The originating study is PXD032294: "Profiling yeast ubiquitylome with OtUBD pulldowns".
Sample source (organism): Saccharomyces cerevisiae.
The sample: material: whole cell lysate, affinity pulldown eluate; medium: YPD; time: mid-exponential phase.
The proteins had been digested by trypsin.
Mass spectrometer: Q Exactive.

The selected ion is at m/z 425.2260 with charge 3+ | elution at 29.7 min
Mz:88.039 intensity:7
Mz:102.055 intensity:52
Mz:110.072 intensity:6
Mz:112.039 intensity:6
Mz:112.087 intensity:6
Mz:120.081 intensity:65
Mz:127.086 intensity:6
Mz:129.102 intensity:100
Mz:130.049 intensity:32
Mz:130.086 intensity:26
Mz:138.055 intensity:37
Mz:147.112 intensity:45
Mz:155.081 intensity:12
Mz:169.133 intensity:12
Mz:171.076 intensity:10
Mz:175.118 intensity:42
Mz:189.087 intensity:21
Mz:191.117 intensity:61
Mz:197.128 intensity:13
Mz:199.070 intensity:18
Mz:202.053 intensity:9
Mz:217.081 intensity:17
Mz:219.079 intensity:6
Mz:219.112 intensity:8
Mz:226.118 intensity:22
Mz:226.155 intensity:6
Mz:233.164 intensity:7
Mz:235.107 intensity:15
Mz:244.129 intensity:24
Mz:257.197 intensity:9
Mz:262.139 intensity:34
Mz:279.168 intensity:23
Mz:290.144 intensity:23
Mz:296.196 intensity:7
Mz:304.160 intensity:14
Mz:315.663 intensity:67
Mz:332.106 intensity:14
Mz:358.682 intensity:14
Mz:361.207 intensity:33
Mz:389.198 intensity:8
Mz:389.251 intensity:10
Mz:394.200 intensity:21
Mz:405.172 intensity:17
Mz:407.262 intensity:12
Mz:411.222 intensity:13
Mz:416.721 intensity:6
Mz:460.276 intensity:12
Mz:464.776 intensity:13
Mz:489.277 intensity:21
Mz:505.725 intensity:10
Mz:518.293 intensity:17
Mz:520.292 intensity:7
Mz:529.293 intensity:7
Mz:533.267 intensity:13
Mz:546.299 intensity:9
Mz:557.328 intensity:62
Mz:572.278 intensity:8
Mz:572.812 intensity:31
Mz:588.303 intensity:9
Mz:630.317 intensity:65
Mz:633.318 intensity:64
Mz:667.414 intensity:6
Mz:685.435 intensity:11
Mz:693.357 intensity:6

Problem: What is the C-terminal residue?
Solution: Lysine, symbol K.

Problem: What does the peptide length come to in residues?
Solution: The peptide has 11 residues.

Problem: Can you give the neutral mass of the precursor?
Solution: 1272.656 Da [(m/z − 1.00728) × 3].

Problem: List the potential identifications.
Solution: [Acetyl]-SSEDKKPVVDK
Match confidence: confident, 99%
Alternatives: none found

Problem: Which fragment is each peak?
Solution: [(147.11, "y1"), (262.14, "y2"), (361.21, "y3"), (460.28, "y4"), (557.33, "y5"), (279.17, "y5^2"), (407.26, "y7^2"), (464.78, "y8^2"), (529.29, "y9^2"), (572.81, "y10^2"), (130.05, "b1"), (217.08, "b2"), (129.10, "y1-18"), (130.09, "y1-17"), (244.13, "y2-18"), (667.41, "y6-18"), (520.29, "y9-18^2"), (199.07, "b2-18"), (102.06, "a1"), (189.09, "a2"), (296.20, "internal PVV"), (332.11, "internal SED"), (411.22, "internal PVVD"), (88.04, "immonium D")]

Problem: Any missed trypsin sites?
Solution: After K5; 1 in total.

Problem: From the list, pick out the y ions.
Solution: y1, y2, y3, y4, y5, y7, y8, y9 and y10.

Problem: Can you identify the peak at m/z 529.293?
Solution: m/z 529.293 is assigned as y9^2, that is, the last 9 residues (EDKKPVVDK), charge 2+.

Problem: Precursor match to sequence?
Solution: The m/z should be 425.2260 in theory, so the error is 0.0 ppm.